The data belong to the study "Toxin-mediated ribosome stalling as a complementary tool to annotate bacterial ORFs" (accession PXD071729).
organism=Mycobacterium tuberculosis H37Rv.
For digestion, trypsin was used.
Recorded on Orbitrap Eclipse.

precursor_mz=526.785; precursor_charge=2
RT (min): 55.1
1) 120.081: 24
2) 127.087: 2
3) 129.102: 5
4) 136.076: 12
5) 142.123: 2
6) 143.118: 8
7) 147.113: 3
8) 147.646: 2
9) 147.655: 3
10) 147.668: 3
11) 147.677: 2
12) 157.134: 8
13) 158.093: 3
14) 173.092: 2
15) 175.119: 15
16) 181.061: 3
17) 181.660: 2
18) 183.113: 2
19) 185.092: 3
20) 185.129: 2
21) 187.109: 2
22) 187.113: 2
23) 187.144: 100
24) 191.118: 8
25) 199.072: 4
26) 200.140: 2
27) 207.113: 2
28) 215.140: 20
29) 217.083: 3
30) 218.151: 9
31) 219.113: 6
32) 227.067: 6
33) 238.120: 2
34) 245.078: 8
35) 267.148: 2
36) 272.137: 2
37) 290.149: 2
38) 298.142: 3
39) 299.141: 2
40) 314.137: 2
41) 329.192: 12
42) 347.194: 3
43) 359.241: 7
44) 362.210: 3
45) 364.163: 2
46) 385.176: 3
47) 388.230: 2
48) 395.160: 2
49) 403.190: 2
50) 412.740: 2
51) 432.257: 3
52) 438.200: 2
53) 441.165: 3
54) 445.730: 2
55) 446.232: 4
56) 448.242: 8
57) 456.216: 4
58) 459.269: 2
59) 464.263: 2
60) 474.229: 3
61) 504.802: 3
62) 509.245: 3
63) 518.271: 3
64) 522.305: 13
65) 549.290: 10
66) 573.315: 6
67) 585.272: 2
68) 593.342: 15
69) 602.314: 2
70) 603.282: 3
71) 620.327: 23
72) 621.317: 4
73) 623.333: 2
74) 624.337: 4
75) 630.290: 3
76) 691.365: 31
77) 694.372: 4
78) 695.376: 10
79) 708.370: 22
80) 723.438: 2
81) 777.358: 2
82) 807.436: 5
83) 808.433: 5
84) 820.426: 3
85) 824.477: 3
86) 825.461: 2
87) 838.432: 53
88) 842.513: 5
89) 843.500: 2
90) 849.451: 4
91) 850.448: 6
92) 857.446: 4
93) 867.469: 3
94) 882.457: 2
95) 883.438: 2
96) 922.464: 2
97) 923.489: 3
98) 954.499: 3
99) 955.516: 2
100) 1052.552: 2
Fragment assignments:
ion	m/z
y1 +K	147.11
y2 +A	218.15
y3 +E	347.19
y4 +T	448.24
y5 +T	549.29
y6 +A	620.33
y7 +A	691.37
y8 +F	838.43
b2 +TL	215.14
b3 +F	362.21
y1-H2O	129.10
y2-H2O	200.14
y6-H2O	602.31
y8-H2O	820.43
a2	187.14
p-NH3++	518.27
int(AT)	173.09
int(FA-CO)	191.12
int(FA)	219.11
int(FAA)	290.15
Imm-F	120.08
Best candidate: TLFAATTEAK [secure, 99%]
Calculated monoisotopic mass: 1051.5550 Da | Intensity explained: 50% | Organism: Mycobacterium tuberculosis | Neutral mass: 1051.555 Da | Order not shown by the fragments: T1-L2
Probable co-eluting peptide: EDVDAYALR (2+, m/z 526.26): y1 175.12, b2 245.08, y3 359.24, y4 522.31, y5 593.34, y6 708.37, y7 807.44, y8 922.46